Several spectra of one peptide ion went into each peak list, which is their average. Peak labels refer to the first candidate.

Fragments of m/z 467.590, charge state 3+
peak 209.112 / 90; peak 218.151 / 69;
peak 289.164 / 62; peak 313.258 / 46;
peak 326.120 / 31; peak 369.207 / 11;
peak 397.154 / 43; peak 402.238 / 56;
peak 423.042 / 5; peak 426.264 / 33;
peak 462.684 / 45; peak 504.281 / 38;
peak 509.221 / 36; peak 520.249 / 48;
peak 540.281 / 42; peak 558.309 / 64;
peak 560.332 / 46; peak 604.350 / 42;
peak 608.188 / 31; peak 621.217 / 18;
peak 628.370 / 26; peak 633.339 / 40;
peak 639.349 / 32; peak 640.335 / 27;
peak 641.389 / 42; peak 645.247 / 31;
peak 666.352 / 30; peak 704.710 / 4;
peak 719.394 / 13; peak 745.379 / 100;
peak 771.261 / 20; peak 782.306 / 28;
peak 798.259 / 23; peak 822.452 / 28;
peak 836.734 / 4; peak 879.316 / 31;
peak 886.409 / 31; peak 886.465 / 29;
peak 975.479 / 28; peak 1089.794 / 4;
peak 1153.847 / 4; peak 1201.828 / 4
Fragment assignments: y2 (289.164) | y3 (402.238) | y6 (745.379) | y8 (975.479) | b4 (426.264) | b8 (886.409) | b5-NH3 (540.281) | b6-NH3 (639.349) | int PSMVDD (645.247)
Hits:
1) KIPSMVDDLINR, 90%
PTMs: none | Formula: C60H105N17O19S | Calculated mass: 1399.7493 Da | Cleavages seen: 5 of 11

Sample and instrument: The biological material was derived from Zea mays. MS/MS fragmentation: CID.